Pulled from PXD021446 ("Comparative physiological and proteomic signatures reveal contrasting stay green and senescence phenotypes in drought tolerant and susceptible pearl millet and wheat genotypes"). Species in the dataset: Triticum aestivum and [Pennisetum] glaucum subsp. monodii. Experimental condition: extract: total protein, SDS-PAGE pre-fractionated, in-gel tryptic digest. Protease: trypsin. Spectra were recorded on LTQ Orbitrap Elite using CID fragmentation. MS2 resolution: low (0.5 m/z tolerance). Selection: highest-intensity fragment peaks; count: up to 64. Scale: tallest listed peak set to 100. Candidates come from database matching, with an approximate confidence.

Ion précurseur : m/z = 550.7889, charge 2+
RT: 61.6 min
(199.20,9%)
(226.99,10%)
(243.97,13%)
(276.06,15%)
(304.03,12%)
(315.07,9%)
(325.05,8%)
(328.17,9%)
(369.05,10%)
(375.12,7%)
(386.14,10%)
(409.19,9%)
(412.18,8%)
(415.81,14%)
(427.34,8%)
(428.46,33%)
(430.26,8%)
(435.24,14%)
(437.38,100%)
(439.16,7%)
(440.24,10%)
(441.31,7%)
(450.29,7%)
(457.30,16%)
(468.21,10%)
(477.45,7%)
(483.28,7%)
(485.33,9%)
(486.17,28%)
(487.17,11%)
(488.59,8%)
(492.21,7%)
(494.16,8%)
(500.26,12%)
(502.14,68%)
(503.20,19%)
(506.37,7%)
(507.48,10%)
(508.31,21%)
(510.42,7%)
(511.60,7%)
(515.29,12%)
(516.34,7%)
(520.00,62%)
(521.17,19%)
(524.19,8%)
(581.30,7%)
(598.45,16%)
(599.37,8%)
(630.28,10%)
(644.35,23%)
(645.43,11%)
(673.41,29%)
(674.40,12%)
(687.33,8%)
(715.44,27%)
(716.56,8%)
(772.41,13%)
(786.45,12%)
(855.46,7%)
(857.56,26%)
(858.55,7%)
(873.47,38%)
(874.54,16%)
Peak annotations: 226.99 is b2-NH3, 243.97 is b2, 315.07 is b3, 375.12 is y3, 386.14 is b4, 439.16 is b5-H2O, 440.24 is b5-NH3, 457.30 is b5, 644.35 is y6, 645.43 is y6 isotope, 715.44 is y7, 716.56 is y7 isotope, 786.45 is y8, 855.46 is b9, 857.56 is y9, 858.55 is y9 isotope
Peptide call: DQAAAVGLEAR, probability 0.90
Modified residues: none
Formula: C45H77N15O17
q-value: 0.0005
Observed mass: 1099.563 Da